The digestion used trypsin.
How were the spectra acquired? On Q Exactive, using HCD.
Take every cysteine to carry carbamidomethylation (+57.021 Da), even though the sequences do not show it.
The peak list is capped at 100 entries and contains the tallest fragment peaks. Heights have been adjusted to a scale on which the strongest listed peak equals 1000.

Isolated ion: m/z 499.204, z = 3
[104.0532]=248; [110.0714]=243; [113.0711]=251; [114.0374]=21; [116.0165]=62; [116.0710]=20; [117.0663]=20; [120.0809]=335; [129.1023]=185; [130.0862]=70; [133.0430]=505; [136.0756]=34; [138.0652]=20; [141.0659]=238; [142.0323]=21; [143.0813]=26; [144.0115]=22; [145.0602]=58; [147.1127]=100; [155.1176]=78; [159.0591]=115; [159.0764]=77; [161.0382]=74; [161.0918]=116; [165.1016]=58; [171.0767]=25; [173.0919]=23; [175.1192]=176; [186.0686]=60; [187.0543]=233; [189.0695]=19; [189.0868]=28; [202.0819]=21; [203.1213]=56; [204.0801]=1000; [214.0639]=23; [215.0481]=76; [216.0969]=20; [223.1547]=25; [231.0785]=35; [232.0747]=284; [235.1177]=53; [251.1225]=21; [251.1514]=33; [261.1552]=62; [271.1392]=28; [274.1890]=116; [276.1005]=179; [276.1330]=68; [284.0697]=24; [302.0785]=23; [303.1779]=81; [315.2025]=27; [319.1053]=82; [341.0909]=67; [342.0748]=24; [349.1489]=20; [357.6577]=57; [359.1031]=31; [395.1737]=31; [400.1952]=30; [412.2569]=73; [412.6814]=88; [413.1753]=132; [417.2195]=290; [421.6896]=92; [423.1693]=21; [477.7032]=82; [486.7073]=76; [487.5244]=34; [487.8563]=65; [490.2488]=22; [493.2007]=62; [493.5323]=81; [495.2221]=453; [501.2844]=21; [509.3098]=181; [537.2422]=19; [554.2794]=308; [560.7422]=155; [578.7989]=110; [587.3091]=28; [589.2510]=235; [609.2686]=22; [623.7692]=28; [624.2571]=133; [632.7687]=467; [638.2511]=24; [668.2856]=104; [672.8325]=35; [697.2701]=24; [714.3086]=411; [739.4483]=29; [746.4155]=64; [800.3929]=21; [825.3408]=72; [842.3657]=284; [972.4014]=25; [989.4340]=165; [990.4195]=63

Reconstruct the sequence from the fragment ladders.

Precursor record: m/z 499.204 | charge 3+ | neutral mass 1494.590 Da.

In the y series, reading runs from the C-terminus and begins at water plus a proton (19.018):
y1 175.1192: +156.1014 = R
y2 303.1779: +128.0587 = Q
y3 417.2195: +114.0416 = N
y4 554.2794: +137.0599 = H
y5 714.3086: +160.0292 = C(+57.02)
y6 842.3657: +128.0571 = Q
y7 989.4340: +147.0683 = F
The whole peptide (MH+) lies 506.16 above the last y ion, matching an open gap

b ladder as read from the N-terminus, with a proton (1.007) as the base:
b2 232.0747: +231.0674 = possibly A + C(+57.02) (order not shown)
b3 319.1053: +87.0306 = S

From b 319.1053, y 989.4340 and the neutral mass: 188.07 = possibly G + M, or S + T (order not shown)

These singly charged ions give only part of the sequence: [gap 231.0674]S[gap 188.07]FQCHNQR.

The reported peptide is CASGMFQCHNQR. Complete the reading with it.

- C[Carbamidomethyl]A: calculated 231.068, observed 231.0674
- GM: calculated 188.062, observed 188.07
The peptide's calculated mass is 1494.591 Da.

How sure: high
Peak identities: a2 at 204.0801, a1 at 133.0430, y10^2 at 632.7687, y7^2 at 495.2221, y5 at 714.3086, imm(F) at 120.0809, y4 at 554.2794, y3 at 417.2195, y6 at 842.3657, b2 at 232.0747, imm(M) at 104.0532, imm(H) at 110.0714, internal AS-18 at 141.0659, y9^2 at 589.2510, internal SGM at 276.1005, y1 at 175.1192, y7 at 989.4340, y8^2 at 560.7422, y10-17^2 at 624.2571, y6-17^2 at 413.1753, y11^2 at 668.2856, y6^2 at 421.6896, b3 at 319.1053, parent-17^3 at 493.5323, y2 at 303.1779, internal AS at 159.0764, y7-17^2 at 486.7073, y6-17 at 825.3408, internal FQ at 276.1330, parent-18^3 at 493.2007, internal SG at 145.0602, y5^2 at 357.6577, y3-17 at 400.1952, y10-18^2 at 623.7692, y7-17 at 972.4014, b2-18 at 214.0639, internal SGMF at 423.1693, internal ASG at 216.0969, internal SG-28 at 117.0663, y5-17^2 at 349.1489, internal GM at 189.0695